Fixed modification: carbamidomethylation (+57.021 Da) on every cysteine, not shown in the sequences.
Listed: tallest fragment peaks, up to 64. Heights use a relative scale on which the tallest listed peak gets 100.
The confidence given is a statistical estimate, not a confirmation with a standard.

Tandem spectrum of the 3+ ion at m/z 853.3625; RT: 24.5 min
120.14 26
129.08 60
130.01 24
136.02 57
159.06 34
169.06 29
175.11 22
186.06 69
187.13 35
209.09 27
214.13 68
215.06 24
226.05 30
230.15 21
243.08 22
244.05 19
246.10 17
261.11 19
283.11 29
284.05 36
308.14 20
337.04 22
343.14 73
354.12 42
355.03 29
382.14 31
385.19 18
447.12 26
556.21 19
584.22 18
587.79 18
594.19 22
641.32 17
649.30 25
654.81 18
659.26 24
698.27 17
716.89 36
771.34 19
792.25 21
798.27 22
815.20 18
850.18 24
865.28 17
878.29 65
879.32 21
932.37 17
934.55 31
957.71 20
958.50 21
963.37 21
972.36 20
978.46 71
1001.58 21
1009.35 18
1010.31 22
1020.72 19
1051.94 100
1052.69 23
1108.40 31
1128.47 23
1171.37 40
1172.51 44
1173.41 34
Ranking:
  NVEIFSIGDCDHPVCYECSTR [0.99]
Molecular formula: C106H160N30O38S3 | Calculated mass: 2557.0672 Da | Precursor error: -0.6 ppm | Intensity explained: 38% | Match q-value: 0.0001 | Neutral mass: 2557.066 Da
Matched peaks:
| m/z | ion |
|---|---|
| 120.14 | immonium F |
| 136.02 | immonium Y |
| 175.11 | y(1) |
| 186.06 | a(2) |
| 214.13 | b(2) |
| 343.14 | b(3) |
| 654.81 | y(10)^2 |
| 792.25 | y(12)^2 or b(14)^2 |
| 798.27 | y(6)-17 |
| 815.20 | y(6) |
| 850.18 | y(13)^2 |
| 878.29 | y(14)^2 |
| 978.46 | y(16)^2 |
| 1051.94 | y(17)^2 |
| 1108.40 | y(18)^2 |
| 1171.37 | y(9) |

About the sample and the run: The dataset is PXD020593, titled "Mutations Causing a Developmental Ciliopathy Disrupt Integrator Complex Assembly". Species listed for the study: Drosophila melanogaster and Homo sapiens. Sample details: strain: S2. The proteins were cleaved with trypsin. Which instrument? Orbitrap Fusion. The fragment scans are low resolution (about ±0.5 m/z).